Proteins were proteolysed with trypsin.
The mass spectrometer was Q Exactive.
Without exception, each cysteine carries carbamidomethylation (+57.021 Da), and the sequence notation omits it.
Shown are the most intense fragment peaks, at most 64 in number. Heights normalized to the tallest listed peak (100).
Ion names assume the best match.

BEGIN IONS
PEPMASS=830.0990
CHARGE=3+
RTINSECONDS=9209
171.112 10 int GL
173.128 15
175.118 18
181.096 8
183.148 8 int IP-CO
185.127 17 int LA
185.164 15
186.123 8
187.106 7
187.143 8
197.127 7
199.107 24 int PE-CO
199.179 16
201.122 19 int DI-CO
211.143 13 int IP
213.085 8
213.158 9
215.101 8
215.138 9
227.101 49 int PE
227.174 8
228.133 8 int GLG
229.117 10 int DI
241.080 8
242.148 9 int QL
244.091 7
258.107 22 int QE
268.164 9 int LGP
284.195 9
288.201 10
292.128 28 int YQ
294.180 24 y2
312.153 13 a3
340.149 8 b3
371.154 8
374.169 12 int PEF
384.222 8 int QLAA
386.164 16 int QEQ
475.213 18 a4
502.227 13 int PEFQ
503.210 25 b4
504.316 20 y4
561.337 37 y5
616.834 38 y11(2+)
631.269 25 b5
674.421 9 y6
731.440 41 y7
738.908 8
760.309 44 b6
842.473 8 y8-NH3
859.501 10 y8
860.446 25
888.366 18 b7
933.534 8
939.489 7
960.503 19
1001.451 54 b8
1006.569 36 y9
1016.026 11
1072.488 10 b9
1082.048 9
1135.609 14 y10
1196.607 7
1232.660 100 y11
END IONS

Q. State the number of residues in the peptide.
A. Length: 22 residues.

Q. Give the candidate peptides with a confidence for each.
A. (pyro)-QDIYQEQLAAIPEFQGLGPLFK
Certainty: 0.99

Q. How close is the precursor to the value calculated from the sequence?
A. m/z calculated: 830.0968. Resulting error: +2.6 ppm.

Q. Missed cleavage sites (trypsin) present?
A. None.